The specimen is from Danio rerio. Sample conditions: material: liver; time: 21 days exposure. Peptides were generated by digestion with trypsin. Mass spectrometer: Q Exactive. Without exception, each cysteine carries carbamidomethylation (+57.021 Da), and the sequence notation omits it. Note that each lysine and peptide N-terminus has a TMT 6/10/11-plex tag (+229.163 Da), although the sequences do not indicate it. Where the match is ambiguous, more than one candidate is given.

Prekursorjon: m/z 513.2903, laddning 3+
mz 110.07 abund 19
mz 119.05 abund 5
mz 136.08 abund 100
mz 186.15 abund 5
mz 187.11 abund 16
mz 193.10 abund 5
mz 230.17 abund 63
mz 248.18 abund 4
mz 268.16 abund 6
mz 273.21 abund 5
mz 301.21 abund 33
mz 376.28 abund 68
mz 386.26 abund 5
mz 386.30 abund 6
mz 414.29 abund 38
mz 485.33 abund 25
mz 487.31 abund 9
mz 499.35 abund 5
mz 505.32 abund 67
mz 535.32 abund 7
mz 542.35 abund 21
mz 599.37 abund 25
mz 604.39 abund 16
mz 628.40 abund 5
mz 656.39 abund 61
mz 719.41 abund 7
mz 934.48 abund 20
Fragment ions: 376.28 is y1 +K; 505.32 is y2 +E; 604.39 is y3 +V; 719.41 is y4 +D; 301.21 is b1 +A; 414.29 is b2 +L; 485.33 is b3 +A; 542.35 is b4 +G; 599.37 is b5 +G; 656.39 is b6 +G; 934.48 is b8 +YD; 487.31 is y2-H2O; 273.21 is a1; 386.30 is a2; 628.40 is a6; 136.08 is immonium Y; 230.17 is whole tag
Peptide matches:
- ALAGGGYDVEK [99%]
Mods: only the fixed ones | Precursor error: -4.1 ppm | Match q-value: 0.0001 | Source protein: Histone H1 (histh1l1, Q568D0) | Protein positions: 55-65 | Measured neutral mass: 1536.849 Da | Order not fixed by the main ion series: none